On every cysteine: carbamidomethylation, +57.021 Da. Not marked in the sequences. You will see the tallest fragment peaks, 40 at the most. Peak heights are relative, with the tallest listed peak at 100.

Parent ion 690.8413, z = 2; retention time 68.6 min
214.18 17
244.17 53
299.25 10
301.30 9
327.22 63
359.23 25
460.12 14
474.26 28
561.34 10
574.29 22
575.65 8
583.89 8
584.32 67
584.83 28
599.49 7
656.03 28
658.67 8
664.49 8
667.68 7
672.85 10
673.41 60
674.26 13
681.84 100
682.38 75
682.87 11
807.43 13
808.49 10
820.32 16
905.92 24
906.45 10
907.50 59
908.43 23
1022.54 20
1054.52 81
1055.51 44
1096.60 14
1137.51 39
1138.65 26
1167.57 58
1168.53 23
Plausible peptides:
  NVLFSM(+15.99)VNTDPK, probability 99%
Chemical formula: C60H97N15O20S; Precursor error: -5.4 ppm; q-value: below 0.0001; Taxon: Prymnesium parvum; Neutral mass: 1379.668 Da
Interpreted peaks: 681.84 is prec-H2O²⁺, 1054.52 is y9, 584.32 is y10²⁺, 327.22 is b3, 673.41 is y6, 907.50 is y8, 1167.57 is y10, 244.17 is y2, 1055.51 is y9+i, 1137.51 is b10, 474.26 is b4, 1138.65 is b10+i, 359.23 is y3, 1168.53 is y10+i, 908.43 is y8+i, 574.29 is y5, 1022.54 is b9, 214.18 is b2, 820.32 is y7, 460.12 is y4, 807.43 is b7, 674.26 is y6+i, 561.34 is b5, 299.25 is a3

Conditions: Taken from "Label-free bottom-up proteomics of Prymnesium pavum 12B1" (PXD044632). Sample source (organism): Prymnesium parvum. Sample conditions: strain: 12B1; material: lyophilized cell pellet; extract: tryptic peptides (urea/SDS lysate). The proteins underwent trypsin digestion. These are CID spectra acquired on Orbitrap Fusion. Fragment tolerance: 0.5 m/z.